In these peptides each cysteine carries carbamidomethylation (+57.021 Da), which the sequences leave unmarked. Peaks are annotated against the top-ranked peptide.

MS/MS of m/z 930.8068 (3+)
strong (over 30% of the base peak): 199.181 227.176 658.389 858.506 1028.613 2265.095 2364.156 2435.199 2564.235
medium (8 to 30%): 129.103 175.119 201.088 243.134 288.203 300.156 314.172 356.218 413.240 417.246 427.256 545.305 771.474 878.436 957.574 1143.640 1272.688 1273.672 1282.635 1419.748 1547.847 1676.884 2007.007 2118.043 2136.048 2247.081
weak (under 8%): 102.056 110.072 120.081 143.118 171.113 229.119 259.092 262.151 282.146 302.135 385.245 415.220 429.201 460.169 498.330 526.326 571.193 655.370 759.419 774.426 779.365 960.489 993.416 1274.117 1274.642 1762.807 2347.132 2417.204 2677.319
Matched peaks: y(1) = 175.12 | y(2) = 288.20 | y(3) = 417.25 | y(4) = 545.31 | y(5) = 658.39 | y(6) = 771.47 | y(7) = 858.51 | y(8) = 957.57 | y(9) = 1028.61 | y(10) = 1143.64 | y(11) = 1272.69 | y(12) = 1419.75 | y(13) = 1547.85 | y(13) 2+ = 774.43 | y(14) = 1676.88 | y(16) 2+ = 960.49 | y(17) = 2007.01 | y(18) = 2136.05 | y(19) = 2265.10 | y(20) = 2364.16 | y(21) = 2435.20 | y(22) = 2564.24 | y(22) 2+ = 1282.64 | y(23) = 2677.32 | b(2) = 227.18 | b(3) = 356.22 | b(4) = 427.26 | b(5) = 526.33 | b(6) = 655.37 | b(15) = 1762.81 | y(18)-H2O = 2118.04 | y(19)-H2O = 2247.08 | y(20)-NH3 = 2347.13 | y(21)-H2O = 2417.20 | y(22)-NH3 2+ = 1274.12 | a(2) = 199.18 | a(5) = 498.33 | AV-CO internal = 143.12 | AV internal = 171.11 | EA internal = 201.09 | VE internal = 229.12 | LE internal = 243.13 | EE internal = 259.09 | EAV-H2O internal = 282.15 | EAV internal = 300.16 | LEA internal = 314.17 | LEAV internal = 413.24 | EAVE internal = 429.20 | EESN internal = 460.17 | immonium E = 102.06 | immonium F = 120.08
Sequence: LLEAVEESNEEKFEDAVSLLQELR, confident, 99%
Mods: none | Calculated monoisotopic mass: 2789.3971 Da | Error: +0.5 ppm | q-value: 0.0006 | Residues the ladder does not order: N9-E10

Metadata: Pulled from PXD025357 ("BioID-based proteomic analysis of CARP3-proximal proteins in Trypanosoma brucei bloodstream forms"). Source organism: Trypanosoma brucei. Sample conditions: material: cells; time: bloodstream form. Cleavage enzyme: trypsin. These spectra were measured on Q Exactive. The peak lists were processed by MaxQuant, which moves fragments of known charge to their 1+ m/z.